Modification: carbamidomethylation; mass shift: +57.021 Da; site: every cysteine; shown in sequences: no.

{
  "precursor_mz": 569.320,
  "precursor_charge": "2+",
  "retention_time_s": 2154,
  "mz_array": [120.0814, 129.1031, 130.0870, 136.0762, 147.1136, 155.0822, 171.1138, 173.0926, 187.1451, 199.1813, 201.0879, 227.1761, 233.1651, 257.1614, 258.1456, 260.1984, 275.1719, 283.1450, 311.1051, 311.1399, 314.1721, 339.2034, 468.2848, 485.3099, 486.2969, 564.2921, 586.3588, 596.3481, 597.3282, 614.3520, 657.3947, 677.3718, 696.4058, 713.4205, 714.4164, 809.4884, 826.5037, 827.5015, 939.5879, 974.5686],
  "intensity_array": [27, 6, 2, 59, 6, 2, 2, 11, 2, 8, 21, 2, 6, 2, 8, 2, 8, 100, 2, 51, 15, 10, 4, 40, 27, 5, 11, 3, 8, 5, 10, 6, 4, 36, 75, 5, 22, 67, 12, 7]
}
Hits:
- YFIGATPLQK: 99%
Mods: none
Elemental formula: C55H84N12O14
Theoretical neutral mass: 1136.6230 Da
Share of listed intensity explained: 74%
Bond coverage: 8 of 9
Protein: Centromere protein L (CENPL, Q8N0S6)
Residues: 20-29
Species: Homo sapiens
Precursor neutral mass: 1136.625 Da
Residues whose order the peaks leave open: P7-L8
Peaks accounted for:
- 147.1136: y_1+ +K
- 275.1719: y_2+ +Q
- 485.3099: y_4+ +PL
- 586.3588: y_5+ +T
- 657.3947: y_6+ +A
- 714.4164: y_7+ +G
- 827.5015: y_8+ +I
- 974.5686: y_9+ +F
- 311.1399: b_2+ +YF
- 129.1031: y_1-H2O+
- 130.0870: y_1-NH3+
- 257.1614: y_2-H2O+
- 258.1456: y_2-NH3+
- 468.2848: y_4-NH3+
- 696.4058: y_7-H2O+
- 809.4884: y_8-H2O+
- 283.1450: a_2+
- 155.0822: int AT-H2O
- 171.1138: int IG
- 173.0926: int AT
- 339.2034: int PLQ
- 120.0814: immonium F
- 136.0762: immonium Y

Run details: The sample material stems from Homo sapiens. Method used for fragmentation: HCD.